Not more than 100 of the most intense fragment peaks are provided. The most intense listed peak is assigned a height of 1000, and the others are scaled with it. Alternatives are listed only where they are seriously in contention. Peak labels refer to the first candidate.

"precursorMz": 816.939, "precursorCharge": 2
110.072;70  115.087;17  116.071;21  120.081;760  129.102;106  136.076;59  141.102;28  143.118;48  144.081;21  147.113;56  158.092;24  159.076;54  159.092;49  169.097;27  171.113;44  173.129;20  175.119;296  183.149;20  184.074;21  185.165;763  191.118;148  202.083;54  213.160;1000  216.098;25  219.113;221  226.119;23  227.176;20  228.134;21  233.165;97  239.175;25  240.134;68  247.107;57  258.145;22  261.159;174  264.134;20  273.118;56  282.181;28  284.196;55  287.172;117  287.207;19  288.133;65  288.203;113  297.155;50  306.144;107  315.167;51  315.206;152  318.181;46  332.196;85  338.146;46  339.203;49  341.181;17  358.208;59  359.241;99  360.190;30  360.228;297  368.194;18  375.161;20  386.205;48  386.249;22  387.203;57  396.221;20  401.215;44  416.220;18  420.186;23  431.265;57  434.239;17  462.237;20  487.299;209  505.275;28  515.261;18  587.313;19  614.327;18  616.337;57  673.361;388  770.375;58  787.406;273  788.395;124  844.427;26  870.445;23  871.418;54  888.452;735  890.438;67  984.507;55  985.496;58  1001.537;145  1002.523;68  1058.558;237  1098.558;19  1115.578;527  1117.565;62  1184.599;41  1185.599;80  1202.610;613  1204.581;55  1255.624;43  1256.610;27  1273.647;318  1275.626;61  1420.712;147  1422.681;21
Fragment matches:
y1 175.12
y2 288.20
y3 359.24
y4 487.30
y5 616.34
y6 673.36
y7 787.41
y8 888.45
y9 1001.54
y10 1058.56
y11 1115.58
y12 1202.61
y13 1273.65
y14 1420.71
b2 213.16
b3 360.23
b4 431.27
y1-NH3 158.09
y7-NH3 770.38
y8-H2O 870.45
y8-NH3 871.42
y9-NH3 984.51
y11-NH3 1098.56
y12-H2O 1184.60
b7-H2O 614.33
a2 185.17
internal GI-CO 143.12
internal AS 159.08
internal GI 171.11
internal FA-CO 191.12
internal SGG 202.08
internal TN 216.10
internal FA 219.11
internal GGI 228.13
internal LF-CO 233.17
internal LF 261.16
internal TNG 273.12
internal FAS-H2O 288.13
internal FAS 306.14
internal SGGI 315.17
internal LFA 332.20
internal GITN 386.21
immonium F 120.08
Matches:
1. VLFASGGITNGEQALR: confident, 99%
Modifications: none
Calculated monoisotopic mass: 1631.8631 Da
Explained intensity: 78%
Cleavages seen: 14 of 15
From protein: Dihydroorotate reductase PyrE (NCU06532, Q7S895)
Position in protein: 446-461
Taxon: Neurospora crassa
Measured neutral mass: 1631.863 Da
Residues whose order the peaks leave open: V1-L2

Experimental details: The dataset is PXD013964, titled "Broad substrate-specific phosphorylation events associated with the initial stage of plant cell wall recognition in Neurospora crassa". Sampled organism(s): Neurospora crassa. Sample conditions: strain: FGSC 2489; genotype: wild type; medium: Vogel's salts, pre-grown on 2% sucrose; treatment: glucomannodextrins; dose: 2 mM; time: 2 minute. Protease for the digest: trypsin. Spectra from Q Exactive.